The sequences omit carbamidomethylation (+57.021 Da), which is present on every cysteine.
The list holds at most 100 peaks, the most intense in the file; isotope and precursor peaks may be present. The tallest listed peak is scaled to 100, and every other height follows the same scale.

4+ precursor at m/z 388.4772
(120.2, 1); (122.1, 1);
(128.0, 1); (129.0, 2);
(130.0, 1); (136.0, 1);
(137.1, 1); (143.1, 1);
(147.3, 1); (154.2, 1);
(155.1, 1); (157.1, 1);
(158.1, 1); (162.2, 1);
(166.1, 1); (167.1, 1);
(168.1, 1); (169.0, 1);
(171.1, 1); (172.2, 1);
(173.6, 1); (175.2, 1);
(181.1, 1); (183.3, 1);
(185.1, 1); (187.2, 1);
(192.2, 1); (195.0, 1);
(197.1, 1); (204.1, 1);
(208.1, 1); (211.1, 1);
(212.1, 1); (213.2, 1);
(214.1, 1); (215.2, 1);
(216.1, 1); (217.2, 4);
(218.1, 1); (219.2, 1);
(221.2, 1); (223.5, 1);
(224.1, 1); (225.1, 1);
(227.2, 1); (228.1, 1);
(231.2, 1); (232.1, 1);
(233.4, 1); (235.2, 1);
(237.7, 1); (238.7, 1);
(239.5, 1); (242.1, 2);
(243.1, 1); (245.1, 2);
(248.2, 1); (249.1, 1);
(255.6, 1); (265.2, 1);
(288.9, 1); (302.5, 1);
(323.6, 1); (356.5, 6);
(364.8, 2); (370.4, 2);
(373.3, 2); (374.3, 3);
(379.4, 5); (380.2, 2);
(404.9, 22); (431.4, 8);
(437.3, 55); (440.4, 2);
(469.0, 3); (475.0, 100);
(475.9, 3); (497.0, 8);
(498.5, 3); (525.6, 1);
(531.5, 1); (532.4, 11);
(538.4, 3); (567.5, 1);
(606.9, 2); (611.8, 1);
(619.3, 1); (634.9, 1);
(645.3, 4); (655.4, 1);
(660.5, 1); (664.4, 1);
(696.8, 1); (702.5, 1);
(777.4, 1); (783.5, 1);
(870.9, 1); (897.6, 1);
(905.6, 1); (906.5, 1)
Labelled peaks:
| m/z | ion |
|---|---|
| 538.4 | y(10)++ |
| 606.9 | y(11)++ +H |
| 404.9 | y(11)+++ |
| 437.3 | y(12)+++ +P |
| 475.0 | y(13)+++ +L |
| 242.1 | b(3) +GAL |
| 431.4 | y(12)-H2O+++ |
Suggested sequence: GALPHGVASDK[+8.0142]IIEK[+8.0142]
Posterior probability: 0.75

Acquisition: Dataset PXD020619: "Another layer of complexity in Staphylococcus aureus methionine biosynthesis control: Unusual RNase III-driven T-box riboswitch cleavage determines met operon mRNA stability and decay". The sample was sourced from Staphylococcus aureus subsp. aureus str. Newman. The sample: strain: Newman; material: cells; medium: chemically defined medium without methionine; treatment: methionine addition after methionine deprivation; dose: 10 mM methionine. The protease here was trypsin. Fragments were measured at unit resolution, so match them within 0.5 m/z.